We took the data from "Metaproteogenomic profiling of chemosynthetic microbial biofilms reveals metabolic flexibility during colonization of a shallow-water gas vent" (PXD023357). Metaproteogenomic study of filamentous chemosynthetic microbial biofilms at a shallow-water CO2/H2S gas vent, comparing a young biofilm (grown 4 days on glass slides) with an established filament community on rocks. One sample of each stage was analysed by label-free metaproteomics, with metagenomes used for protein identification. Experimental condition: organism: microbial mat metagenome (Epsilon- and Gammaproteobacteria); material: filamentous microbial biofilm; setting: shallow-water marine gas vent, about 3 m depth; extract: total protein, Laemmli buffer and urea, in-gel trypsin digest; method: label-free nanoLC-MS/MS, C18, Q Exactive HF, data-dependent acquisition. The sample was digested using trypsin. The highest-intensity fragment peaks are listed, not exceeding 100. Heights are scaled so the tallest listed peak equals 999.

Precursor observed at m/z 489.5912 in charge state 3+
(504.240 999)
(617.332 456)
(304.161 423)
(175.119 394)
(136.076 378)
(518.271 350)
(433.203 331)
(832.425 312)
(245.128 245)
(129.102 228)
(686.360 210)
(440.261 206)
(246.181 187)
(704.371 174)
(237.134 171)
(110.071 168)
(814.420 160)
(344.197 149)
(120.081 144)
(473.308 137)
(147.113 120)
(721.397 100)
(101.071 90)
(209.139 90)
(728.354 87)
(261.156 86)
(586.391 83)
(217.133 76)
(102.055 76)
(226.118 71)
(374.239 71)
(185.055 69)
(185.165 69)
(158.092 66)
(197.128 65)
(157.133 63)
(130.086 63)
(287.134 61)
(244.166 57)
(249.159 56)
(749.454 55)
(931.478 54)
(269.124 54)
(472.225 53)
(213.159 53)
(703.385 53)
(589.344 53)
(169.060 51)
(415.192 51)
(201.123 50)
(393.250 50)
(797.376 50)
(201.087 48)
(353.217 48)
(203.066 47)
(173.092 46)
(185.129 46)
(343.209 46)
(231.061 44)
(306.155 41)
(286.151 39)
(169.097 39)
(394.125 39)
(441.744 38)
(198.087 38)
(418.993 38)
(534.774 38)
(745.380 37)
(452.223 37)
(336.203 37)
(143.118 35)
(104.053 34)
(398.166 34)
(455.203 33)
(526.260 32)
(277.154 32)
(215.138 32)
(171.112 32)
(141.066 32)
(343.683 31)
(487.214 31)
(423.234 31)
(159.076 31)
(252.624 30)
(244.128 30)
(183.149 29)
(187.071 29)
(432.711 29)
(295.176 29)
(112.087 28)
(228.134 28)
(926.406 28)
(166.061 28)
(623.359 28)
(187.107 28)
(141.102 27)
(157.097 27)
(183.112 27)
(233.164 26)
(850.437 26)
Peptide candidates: unassigned
Precursor neutral mass: 1465.752 Da